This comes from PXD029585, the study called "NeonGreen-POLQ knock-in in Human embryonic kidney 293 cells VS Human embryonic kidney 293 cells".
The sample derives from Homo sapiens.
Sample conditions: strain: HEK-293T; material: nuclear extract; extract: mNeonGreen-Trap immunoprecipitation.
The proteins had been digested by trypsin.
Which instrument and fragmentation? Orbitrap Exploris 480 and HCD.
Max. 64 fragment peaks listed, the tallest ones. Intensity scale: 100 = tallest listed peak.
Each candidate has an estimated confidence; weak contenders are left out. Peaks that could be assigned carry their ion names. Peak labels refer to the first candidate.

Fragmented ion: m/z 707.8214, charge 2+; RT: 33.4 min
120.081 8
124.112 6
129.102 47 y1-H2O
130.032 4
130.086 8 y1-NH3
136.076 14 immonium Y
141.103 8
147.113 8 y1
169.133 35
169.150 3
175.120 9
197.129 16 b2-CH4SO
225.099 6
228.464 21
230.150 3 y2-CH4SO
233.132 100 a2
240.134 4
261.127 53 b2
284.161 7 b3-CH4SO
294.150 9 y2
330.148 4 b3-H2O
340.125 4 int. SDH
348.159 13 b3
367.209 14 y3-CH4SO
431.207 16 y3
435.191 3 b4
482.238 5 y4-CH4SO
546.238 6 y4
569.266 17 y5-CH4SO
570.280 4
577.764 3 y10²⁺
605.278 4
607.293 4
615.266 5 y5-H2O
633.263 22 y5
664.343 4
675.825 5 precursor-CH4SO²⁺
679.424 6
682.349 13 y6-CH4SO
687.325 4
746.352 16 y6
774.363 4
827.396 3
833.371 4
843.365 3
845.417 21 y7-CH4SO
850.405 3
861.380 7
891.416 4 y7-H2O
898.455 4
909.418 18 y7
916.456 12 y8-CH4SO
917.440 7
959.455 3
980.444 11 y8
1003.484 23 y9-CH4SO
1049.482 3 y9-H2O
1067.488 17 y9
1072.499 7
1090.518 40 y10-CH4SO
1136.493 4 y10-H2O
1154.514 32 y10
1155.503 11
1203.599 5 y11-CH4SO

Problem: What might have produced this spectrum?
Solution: M[Oxidation]LSSAYISDHM[Oxidation]K
Match confidence: secure, 99%

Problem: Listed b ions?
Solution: b2, b3 and b4.

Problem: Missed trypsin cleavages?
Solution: Missed cleavages: none.